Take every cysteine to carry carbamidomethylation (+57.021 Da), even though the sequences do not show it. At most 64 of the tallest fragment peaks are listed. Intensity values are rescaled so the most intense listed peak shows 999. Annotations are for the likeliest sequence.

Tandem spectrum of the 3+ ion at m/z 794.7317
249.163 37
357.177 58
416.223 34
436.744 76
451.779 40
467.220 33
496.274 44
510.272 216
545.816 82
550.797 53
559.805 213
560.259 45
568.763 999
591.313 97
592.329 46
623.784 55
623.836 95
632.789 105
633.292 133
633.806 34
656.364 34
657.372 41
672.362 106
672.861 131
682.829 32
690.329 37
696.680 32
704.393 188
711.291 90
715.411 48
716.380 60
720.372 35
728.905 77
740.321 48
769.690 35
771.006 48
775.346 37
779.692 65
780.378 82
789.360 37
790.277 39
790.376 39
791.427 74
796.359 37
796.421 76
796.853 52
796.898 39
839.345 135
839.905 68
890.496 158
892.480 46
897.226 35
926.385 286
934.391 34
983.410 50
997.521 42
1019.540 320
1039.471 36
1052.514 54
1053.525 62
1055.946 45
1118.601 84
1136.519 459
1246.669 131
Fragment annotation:
y3 467.220
y5 711.291
y6 839.345
y7 926.385
y8 1039.471
y9 1136.519
y9^2+ 568.763
y10^2+ 632.789
y14^2+ 839.905
b5 591.313
b6 704.393
b7 791.427
b8 890.496
b9 1019.540
b9^2+ 510.272
b10 1118.601
b10^2+ 559.805
b11 1246.669
b11^2+ 623.836
b12^2+ 672.362
b13^2+ 728.905
y10-18^2+ 623.784
b8-18^2+ 436.744
b10-18^2+ 550.797
internal EVQ 357.177
y10^2+ 13C 633.292
b12^2+ 13C 672.861
Candidate: KDFSIISVEVQPLSQEDYER
Conf.: confident
Could also be: nothing close
Modifications: none
Calculated monoisotopic mass: 2381.1751 Da
Mass error: -0.8 ppm
Share of listed intensity explained: 73%
Backbone bonds with an ion: 12 of 19
Order not shown by the fragments: K1-I5, E16-D17, Y18-R20

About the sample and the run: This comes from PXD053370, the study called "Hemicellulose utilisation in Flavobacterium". The material is from Flavobacterium sp. F52. Digestion was done with trypsin. Instrument = Orbitrap Fusion.